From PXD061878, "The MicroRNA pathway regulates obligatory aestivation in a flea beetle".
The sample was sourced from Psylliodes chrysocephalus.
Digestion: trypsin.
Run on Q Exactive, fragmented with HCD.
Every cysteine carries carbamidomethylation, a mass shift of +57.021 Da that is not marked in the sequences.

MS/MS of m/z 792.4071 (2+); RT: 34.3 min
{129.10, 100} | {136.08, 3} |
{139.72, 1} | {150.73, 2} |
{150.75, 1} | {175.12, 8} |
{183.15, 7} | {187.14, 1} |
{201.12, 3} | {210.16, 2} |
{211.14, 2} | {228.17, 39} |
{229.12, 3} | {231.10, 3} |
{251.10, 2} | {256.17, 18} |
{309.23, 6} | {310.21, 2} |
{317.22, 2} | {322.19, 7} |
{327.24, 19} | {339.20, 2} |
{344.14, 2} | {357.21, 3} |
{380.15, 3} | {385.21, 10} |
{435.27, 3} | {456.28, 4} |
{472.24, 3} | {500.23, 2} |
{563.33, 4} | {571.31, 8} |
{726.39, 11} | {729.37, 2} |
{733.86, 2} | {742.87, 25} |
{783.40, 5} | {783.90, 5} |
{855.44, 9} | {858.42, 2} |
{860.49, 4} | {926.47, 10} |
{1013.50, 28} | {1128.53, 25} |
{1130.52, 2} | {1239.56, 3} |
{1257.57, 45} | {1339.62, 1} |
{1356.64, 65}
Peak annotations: 175.12: y1, 322.19: y2, 435.27: y3, 563.33: y4, 726.39: y5, 855.44: y6, 926.47: y7, 1013.50: y8, 1128.53: y9, 1257.57: y10, 1356.64: y11, 742.87: y12++, 228.17: b2, 327.24: b3, 456.28: b4, 571.31: b5, 729.37: b7, 858.42: b8, 1239.56: y10-H2O, 1339.62: y11-NH3, 733.86: y12-H2O++, 210.16: b2-H2O, 211.14: b2-NH3, 309.23: b3-H2O, 310.21: b3-NH3, 783.40: prec-H2O++, 783.90: prec-NH3++, 201.12: internal VE-CO, 229.12: internal VE, 339.20: internal KVE-H2O, 344.14: internal VED, 357.21: internal KVE, 472.24: internal KVED, 136.08: imm(Y)
First choice: VKVEDSAEYQIFR (prob. 99%)
Molecular formula: C71H110N18O23
Monoisotopic mass: 1582.7991 Da
Precursor mass error: +0.3 ppm
Explained intensity: 69%
Cleavages seen: 12 of 12
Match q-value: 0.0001
Protein match: 10 kDa heat shock protein, mitochondrial (PSYICH_LOCUS6026, A0A9P0CV72)
Residues: 80-92
Organism: Psylliodes chrysocephalus
Stretches of unproven order: none